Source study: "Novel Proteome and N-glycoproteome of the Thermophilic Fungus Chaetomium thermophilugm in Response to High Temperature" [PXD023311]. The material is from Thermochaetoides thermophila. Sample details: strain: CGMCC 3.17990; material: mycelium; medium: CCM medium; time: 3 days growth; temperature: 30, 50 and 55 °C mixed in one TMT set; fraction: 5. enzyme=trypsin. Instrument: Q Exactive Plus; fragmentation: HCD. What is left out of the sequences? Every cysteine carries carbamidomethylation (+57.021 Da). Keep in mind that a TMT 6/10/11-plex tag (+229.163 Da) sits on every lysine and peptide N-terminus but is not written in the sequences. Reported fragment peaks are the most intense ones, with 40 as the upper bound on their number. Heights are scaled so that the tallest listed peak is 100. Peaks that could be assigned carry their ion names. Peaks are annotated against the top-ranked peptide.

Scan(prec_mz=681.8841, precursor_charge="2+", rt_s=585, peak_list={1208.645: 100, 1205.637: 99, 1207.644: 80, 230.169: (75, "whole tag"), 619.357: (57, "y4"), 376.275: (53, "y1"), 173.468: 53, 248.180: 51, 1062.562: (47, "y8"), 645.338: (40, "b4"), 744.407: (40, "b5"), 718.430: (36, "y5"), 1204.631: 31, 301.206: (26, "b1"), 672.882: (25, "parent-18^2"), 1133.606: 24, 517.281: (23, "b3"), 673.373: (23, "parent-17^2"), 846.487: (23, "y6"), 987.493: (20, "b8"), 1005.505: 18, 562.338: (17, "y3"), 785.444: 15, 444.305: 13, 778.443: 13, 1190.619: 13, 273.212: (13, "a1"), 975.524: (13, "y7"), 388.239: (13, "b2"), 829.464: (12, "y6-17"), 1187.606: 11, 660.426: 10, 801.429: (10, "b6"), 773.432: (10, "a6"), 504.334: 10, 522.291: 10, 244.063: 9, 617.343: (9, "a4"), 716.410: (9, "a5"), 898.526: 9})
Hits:
- ASEQVGGEK [99%]
Mods: only the fixed ones
Calculated mass: 1361.7556 Da
Mass error: -1.5 ppm
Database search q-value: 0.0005
Species: Chaetomium thermophilum